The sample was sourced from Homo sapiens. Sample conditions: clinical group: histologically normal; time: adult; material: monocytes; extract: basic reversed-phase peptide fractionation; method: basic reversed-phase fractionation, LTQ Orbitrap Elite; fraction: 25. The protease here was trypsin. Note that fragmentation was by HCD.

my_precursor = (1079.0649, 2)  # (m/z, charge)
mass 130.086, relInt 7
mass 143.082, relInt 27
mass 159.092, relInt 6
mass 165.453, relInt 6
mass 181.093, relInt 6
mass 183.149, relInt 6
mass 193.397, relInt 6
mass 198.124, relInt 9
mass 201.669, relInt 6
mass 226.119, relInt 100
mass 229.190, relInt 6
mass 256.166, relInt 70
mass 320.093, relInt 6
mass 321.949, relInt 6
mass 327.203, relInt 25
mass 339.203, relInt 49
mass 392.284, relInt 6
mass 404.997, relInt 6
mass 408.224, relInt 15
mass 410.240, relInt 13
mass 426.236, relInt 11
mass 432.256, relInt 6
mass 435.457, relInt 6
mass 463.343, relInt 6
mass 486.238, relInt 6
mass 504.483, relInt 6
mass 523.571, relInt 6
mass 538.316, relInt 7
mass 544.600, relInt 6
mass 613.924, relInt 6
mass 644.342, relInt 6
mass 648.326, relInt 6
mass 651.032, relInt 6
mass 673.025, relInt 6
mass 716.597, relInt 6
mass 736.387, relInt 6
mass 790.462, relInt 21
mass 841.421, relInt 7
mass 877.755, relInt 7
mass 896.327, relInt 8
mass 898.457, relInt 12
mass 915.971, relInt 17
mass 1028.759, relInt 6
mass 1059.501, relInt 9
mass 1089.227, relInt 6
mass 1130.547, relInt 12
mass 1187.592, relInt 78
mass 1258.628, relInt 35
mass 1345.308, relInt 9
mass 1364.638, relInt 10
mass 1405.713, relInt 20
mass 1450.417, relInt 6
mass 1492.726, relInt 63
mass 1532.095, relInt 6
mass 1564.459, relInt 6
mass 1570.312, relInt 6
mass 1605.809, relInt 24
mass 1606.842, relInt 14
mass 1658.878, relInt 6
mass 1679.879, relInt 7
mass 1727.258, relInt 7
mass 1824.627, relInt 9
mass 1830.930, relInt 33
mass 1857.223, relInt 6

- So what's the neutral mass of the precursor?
  A neutral mass of 2156.115 Da follows from (m/z − 1.00728) × 2.

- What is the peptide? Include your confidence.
  [Carbamyl]-VLAPQISFAPEIASEEERK, 0.99

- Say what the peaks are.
  - 130.086: y1-NH3
- 143.082: b1
- 198.124: int. PQ-CO
- 226.119: int. PQ
- 256.166: b2
- 327.203: b3
- 339.203: int. PQI
- 410.240: int. LAPQ
- 426.236: int. PQIS
- 432.256: y3
- 644.342: int. PQISFA
- 915.971: y16 2+
- 1187.592: y10
- 1258.628: y11
- 1405.713: y12
- 1492.726: y13
- 1605.809: y14
- 1830.930: y16

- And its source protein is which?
  Ribosyldihydronicotinamide dehydrogenase [quinone] (NQO2, P16083), residues 184 to 202.

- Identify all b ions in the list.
  b1, b2 and b3.

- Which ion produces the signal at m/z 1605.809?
  For m/z 1605.809, the assignment is y14: the last 14 residues (ISFAPEIASEEERK), charge 1+.

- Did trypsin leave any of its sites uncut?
  Missed sites: 1, after R18.